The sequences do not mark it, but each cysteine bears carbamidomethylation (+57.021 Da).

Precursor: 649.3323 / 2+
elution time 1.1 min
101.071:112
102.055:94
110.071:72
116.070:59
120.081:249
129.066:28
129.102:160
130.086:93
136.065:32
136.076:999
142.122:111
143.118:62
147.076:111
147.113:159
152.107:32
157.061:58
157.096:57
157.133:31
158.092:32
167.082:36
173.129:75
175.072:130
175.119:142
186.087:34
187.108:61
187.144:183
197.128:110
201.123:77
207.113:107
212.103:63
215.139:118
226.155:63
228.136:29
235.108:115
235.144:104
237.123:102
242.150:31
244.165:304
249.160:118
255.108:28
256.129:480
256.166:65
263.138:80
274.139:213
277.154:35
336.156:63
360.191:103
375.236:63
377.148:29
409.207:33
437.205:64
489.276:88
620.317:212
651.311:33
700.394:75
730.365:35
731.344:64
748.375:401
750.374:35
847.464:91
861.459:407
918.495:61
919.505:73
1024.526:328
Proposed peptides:
1) SSVYLQMNSLR (0.99)
Formula: C55H92N16O18S
Precursor error: +0.3 ppm
Intensity explained: 59%
Bond coverage: 8 of 10
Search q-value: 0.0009
Order taken from the database: S9-L10
Fragment annotation: 136.08 (immonium Y); 256.13 (b_3-H2O); 861.46 (y_7); 748.38 (y_6); 1024.53 (y_8); 274.14 (b_3); 620.32 (y_5); 175.12 (y_1); 175.07 (b_2); 249.16 (int. YL-CO); 101.07 (immonium Q); 147.08 (a_2); 235.14 (int. VY-CO); 489.28 (y_4); 263.14 (int. VY); 201.12 (int. SL); 173.13 (int. SL-CO); 731.34 (y_6-NH3); 437.21 (b_4); 375.24 (y_3); 187.11 (int. SV); 157.06 (b_2-H2O); 277.15 (int. YL); 730.37 (y_6-H2O); 409.21 (a_4); 158.09 (y_1-NH3); 242.15 (int. LQ)

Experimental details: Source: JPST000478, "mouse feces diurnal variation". The material is from Mus musculus. Proteins were proteolysed with trypsin. Instrument: Q Exactive.